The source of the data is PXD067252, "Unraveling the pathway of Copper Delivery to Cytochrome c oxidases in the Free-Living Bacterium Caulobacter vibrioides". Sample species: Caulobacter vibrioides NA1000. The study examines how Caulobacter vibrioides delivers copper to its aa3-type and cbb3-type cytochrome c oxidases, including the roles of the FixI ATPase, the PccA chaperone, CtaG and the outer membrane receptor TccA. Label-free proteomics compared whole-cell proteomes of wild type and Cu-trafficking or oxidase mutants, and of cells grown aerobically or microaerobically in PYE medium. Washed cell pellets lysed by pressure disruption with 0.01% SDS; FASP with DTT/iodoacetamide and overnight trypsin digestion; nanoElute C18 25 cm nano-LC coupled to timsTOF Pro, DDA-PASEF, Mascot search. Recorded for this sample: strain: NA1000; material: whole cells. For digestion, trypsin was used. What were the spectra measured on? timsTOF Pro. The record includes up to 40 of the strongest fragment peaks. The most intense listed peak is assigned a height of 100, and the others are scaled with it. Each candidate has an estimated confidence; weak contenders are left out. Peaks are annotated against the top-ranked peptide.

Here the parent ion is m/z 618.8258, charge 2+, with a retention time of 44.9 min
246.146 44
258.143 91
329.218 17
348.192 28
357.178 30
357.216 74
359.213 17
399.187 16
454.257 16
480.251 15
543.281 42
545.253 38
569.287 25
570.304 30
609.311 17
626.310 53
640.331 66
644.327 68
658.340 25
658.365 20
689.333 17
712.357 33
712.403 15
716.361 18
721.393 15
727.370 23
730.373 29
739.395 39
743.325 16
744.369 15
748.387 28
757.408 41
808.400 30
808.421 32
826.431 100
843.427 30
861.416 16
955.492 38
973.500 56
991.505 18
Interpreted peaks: 246.146 -> y2 | 258.143 -> b3 | 329.218 -> a4 | 348.192 -> internal-LSF | 357.178 -> internal-AVAD | 357.216 -> b4 | 480.251 -> y4 | 543.281 -> b6 | 626.310 -> b7-18 | 644.327 -> b7 | 739.395 -> b8-18 | 757.408 -> b8 | 826.431 -> b9-18 | 973.500 -> b10-18 | 991.505 -> b10
Match: SVAVADTLSFLN (high, 99%)
Monoisotopic mass: 1235.6398 Da; Error: -2.2 ppm; Backbone bonds with an ion: 6 of 11; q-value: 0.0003; Protein match: TonB-dependent receptor (CCNA_03023, A0A0H3CAJ6); Termini: one end was not made by the enzyme; Residues whose order the peaks leave open: S1-A3, A5-D6, S9-F10, L11-N12